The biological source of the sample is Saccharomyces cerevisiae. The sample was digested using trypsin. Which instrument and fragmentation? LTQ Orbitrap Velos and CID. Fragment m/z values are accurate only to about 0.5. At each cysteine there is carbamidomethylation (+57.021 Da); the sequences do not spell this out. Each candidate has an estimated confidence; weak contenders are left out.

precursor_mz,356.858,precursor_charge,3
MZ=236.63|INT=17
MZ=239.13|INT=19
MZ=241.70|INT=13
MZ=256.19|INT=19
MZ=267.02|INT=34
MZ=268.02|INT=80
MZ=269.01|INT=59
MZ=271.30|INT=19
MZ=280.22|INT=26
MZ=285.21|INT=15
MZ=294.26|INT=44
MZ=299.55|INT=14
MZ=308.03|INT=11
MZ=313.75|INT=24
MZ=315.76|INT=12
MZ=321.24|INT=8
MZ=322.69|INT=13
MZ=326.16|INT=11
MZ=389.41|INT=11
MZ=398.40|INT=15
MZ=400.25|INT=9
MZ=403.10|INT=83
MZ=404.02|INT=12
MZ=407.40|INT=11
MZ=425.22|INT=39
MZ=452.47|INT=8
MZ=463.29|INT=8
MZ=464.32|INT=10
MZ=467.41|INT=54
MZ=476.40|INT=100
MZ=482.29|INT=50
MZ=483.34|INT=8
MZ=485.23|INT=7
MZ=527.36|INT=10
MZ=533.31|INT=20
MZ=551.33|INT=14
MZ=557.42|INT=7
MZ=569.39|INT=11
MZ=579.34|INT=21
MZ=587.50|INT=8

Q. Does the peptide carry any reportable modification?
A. No modifications to list.

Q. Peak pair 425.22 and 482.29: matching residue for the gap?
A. The residue matching the gap of 57.07 is glycine (G), residue mass 57.02.

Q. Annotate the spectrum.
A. y3 = 425.22, y4 = 482.29, y7++ = 407.40, y8++ = 485.23, b2 = 256.19, b3 = 403.10, b5 = 587.50, b5++ = 294.26, b6++ = 322.69, b2-NH3 = 239.13, y4++ or b4-H2O++ = 241.70, y5++ or b5-H2O++ = 285.21, y5 or b5-H2O = 569.39, b3 M+1 = 404.02, y4 M+1 = 483.34

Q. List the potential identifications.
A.
1. VRFPSGSYR (confidence 99%)